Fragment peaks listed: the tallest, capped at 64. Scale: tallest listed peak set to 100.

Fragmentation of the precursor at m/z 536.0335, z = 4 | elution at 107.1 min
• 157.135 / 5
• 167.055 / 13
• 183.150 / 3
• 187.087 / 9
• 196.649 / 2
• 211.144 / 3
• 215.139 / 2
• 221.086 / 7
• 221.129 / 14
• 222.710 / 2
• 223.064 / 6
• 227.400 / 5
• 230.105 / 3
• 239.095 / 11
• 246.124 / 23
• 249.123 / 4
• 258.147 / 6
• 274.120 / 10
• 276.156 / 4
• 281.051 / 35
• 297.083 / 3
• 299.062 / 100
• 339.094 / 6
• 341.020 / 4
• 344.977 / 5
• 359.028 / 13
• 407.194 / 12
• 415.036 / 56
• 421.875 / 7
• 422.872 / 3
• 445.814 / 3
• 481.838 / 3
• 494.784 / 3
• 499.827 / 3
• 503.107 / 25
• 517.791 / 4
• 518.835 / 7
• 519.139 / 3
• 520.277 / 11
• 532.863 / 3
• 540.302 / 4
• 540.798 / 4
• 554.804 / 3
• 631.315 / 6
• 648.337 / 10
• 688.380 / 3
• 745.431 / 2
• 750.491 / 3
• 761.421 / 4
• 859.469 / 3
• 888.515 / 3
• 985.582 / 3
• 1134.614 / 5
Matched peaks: a2 = 246.124, y2-H2O = 258.147, b2 = 274.120, y2 = 276.156, y3 = 407.194, y4 = 520.277, y5-NH3 = 631.315, y5 = 648.337, y6 = 761.421, y9 = 1134.614
Proposed sequence: SWTFDNKKPIYLQIMEK
ID confidence: highly likely
Calculated mass: 2140.1027 Da | Mass error: +1.0 ppm | Source protein: Transcriptional regulator, GntR family protein (SPD_1524, A0A0H2ZQS8)

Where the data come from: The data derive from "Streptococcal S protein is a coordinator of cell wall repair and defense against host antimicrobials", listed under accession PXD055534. The biological source of the sample is Streptococcus pneumoniae D39. The study examines how the conserved streptococcal S protein (Ess) coordinates cell wall repair and modification in Streptococcus pneumoniae. Proteins interacting with the S protein were identified by GFP-Trap pull-down of a GFP-Ess fusion strain compared with a strain expressing GFP alone as a negative control, followed by LC-MS/MS. Conditions of this sample: strain: D39; material: cell lysate; medium: C+Y medium; time: exponential phase (OD600 0.2); extract: GFP-Trap pull-down. The enzyme used for digestion was trypsin. Recorded on Orbitrap Exploris 480.